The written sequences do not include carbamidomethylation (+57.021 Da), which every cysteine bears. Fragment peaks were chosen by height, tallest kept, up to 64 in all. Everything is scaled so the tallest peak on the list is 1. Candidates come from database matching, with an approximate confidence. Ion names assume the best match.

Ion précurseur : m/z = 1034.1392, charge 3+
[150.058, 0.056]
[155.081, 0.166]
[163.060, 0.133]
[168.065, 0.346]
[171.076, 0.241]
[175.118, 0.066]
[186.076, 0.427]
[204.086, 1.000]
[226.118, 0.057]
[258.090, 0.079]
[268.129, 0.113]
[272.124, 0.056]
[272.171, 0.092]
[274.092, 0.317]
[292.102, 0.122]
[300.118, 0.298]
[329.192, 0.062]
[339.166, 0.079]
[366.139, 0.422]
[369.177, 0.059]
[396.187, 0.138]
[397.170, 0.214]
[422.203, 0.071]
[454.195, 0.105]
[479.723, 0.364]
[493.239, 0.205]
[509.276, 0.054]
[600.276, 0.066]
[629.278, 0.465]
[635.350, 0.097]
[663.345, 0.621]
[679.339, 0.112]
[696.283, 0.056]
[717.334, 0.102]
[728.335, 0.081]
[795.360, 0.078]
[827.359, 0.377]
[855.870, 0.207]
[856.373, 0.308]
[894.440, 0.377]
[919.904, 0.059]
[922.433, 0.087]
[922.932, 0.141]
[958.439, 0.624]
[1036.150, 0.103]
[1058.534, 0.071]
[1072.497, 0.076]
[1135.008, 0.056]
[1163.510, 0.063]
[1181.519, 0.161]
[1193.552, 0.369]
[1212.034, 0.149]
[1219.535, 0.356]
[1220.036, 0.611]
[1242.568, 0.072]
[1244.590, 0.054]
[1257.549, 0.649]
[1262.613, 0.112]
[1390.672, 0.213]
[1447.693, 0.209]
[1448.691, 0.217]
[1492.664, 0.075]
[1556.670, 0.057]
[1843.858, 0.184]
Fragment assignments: 175.118 is y1; 268.129 is internal-GPP(ox); 272.171 is y2; 300.118 is internal-P(ox)GE; 329.192 is y3; 339.166 is internal-PP(ox)GA; 396.187 is internal-P(ox)GPQ; 397.170 is internal-PP(ox)GE; 422.203 is internal-PGPP(ox)G; 479.723 is y10++; 493.239 is internal-PGPP(ox)GA; 600.276 is internal-P(ox)GPQGF; 629.278 is y13++; 635.350 is a8; 663.345 is b8; 717.334 is y7; 795.360 is y17-CH4SO++; 827.359 is y17++; 855.870 is y18++; 856.373 is y18++ iso1; 894.440 is y10-CH4SO; 919.904 is y19++; 958.439 is y10; 1193.552 is y13-CH4SO; 1219.535 is y25++; 1220.036 is y25++ iso1; 1257.549 is y13; 1262.613 is b14; 1390.672 is b15; 1447.693 is b16; 1448.691 is b16 iso1; 1492.664 is y16-CH4SO; 1556.670 is y16; 1843.858 is b20
Candidates:
1) GLPGPP(ox)GAP(ox)GPQGFQGPP(ox)GEP(ox)GEP(ox)GASGPM(ox)GPR	20%
2) GLPGPP(ox)GAP(ox)GPQGFQGPP(ox)GEP(ox)GEP(ox)GASGP(ox)MGPR	10%
3) GLP(ox)GPPGAP(ox)GPQGFQGPP(ox)GEP(ox)GEP(ox)GASGP(ox)MGPR	10%
Localization is not certain.
Precursor neutral mass: 3099.396 Da

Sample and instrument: Proteins digested either in solution (ISD) or by protein aggregation capture (PAC); optional plasma pretreatments coded SMSC and RPR; LC-MS/MS proteomics. Proteolysis was carried out with trypsin. Fragmentation | HCD.